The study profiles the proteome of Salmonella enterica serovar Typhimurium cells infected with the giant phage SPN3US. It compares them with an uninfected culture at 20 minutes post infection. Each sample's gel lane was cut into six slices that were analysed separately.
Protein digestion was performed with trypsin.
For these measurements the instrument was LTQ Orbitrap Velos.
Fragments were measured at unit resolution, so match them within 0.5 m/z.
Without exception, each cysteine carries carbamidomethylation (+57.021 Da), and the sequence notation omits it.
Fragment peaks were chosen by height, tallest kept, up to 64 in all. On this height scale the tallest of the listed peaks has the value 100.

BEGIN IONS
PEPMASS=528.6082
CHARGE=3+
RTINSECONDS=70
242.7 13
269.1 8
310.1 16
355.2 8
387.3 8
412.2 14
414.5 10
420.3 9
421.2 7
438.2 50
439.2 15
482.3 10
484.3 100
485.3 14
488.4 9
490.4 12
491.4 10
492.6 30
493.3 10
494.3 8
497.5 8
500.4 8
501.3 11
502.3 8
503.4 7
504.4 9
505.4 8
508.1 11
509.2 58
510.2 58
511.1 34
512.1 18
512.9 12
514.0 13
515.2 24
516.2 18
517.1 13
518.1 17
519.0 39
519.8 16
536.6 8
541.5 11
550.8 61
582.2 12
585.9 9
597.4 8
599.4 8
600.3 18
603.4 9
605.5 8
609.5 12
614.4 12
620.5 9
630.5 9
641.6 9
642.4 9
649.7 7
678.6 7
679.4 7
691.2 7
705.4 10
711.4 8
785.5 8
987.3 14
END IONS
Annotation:
y3 +LVR: 387.3
y4 +P: 484.3
y4 2+: 242.7
y5 +L: 597.4
y6 +N: 711.4
y10 2+: 585.9
y11 2+ +G: 614.4
y12 2+ +A: 649.7
b6: 600.3
b10: 987.3
b11 2+ +L: 550.8
b12 2+ +P: 599.4
b14 2+ +LV: 705.4
b6-H2O: 582.2
y4 isotope: 485.3
Sequence: EGVAGWSGENLPLVR (prob. 99%)
Mods: none | Monoisotopic mass: 1582.8104 Da | Precursor error: -4.8 ppm | Residues the ladder does not order: E1-V3, S7-E9, L13-V14